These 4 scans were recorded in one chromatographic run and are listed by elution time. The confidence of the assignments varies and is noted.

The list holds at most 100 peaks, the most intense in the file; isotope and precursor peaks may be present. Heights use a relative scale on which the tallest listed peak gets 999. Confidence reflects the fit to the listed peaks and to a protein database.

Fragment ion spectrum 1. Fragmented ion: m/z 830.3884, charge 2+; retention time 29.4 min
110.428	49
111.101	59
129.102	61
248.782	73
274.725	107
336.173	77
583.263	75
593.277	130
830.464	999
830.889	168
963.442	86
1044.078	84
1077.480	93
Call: [Gln->pyro-Glu]-QIKDDNQEIASMER (60%)
Ions assigned: 583.26 is b5, 593.28 is y5, 963.44 is y8, 1077.48 is y9

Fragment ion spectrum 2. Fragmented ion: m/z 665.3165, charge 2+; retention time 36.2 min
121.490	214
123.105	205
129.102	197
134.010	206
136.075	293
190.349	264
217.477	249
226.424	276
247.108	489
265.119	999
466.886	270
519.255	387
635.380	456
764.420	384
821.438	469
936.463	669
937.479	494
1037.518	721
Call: EYTDGEFVEIK (99%)
Modifications: none
Chemical formula: C60H88N12O22
Calculated monoisotopic mass: 1328.6136 Da
Explained intensity: 63%
Species: Homo sapiens
Ions assigned: 129.10 is y1-H2O, 136.08 is immonium Y, 265.12 is a2, 519.26 is y9++, 635.38 is y5, 764.42 is y6, 821.44 is y7, 936.46 is y8, 1037.52 is y9

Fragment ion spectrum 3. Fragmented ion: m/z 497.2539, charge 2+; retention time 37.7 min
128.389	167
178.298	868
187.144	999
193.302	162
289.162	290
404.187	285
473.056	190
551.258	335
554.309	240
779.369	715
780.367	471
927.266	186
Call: LTVEDFNR (90%)
Modifications: none
Chemical formula: C43H68N12O15
Calculated monoisotopic mass: 992.4927 Da
Explained intensity: 57%
Species: Homo sapiens
Ions assigned: 187.14 is a2, 289.16 is y2, 551.26 is y4, 779.37 is y6, 780.37 is y6 13C

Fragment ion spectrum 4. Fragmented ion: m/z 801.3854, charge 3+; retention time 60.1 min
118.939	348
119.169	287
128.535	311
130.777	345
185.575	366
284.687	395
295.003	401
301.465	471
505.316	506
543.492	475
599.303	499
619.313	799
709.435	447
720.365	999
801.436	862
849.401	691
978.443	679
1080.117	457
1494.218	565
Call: AGVLEELGPWGDSLEETGAATGSR (60%)
Ions assigned: 599.30 is b6, 619.31 is y7, 720.37 is y8, 849.40 is y9, 978.44 is y10

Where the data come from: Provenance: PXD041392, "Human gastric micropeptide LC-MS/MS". Sampled organism(s): Homo sapiens. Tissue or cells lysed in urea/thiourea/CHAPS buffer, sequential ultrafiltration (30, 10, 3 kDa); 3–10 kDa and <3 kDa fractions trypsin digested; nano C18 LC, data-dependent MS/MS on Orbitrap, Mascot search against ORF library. Experimental condition: material: cells; strain: AGS gastric cancer cell line; extract: 3-10 kDa ultrafiltration fraction. The proteins were cleaved with trypsin. The spectra were recorded on Orbitrap Fusion Lumos.